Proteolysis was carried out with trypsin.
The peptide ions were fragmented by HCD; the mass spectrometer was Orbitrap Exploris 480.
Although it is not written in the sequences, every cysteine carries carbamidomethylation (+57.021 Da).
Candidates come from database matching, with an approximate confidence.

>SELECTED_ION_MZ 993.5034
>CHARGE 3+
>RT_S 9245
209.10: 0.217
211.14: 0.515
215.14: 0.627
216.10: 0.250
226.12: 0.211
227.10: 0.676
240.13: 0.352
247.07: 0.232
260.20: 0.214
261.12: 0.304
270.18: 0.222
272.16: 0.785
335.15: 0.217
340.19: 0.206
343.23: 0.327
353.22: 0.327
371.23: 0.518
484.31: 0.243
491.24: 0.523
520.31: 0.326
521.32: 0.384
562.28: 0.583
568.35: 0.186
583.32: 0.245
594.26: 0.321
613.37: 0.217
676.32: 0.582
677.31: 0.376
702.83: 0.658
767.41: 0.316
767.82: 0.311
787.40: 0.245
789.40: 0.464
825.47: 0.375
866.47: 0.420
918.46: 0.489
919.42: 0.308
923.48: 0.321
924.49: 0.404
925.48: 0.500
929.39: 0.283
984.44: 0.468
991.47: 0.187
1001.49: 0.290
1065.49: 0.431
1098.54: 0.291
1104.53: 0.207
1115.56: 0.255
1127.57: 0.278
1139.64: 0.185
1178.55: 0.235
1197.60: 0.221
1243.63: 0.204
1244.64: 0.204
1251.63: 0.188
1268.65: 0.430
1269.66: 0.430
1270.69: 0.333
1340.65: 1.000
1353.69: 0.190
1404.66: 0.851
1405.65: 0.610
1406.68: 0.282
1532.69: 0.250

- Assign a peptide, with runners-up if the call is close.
  TLGVIFPAALTFNTGAPEIM[+15.9949]EINAGVCR
Assignment confidence: 90%
Next best: none

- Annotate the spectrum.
  1340.65 y12-CH4SO, 1404.66 y12, 272.16 b3, 702.83 y12++, 215.14 b2, 562.28 y5, 676.32 y6, 491.24 y4, 371.23 b4, 918.46 y8, 789.40 y7, 1065.49 y9, 240.13 PAA internal, 343.23 a4, 353.22 b4-H2O, 1001.49 y9-CH4SO, 1532.69 y14, 484.31 b5, 1178.55 y10, 270.18 LGV internal, 335.15 y2, 613.37 b6-H2O, 226.12 GAP internal, 340.19 PEI internal

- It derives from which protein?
  Pyrimidine/purine nucleoside phosphorylase (ppnP, Q1LJA2), residues 35 to 62.

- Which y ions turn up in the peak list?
  y2, y4, y5, y6, y7, y8, y9, y10, y12 and y14.

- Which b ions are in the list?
  b2, b3, b4 and b5.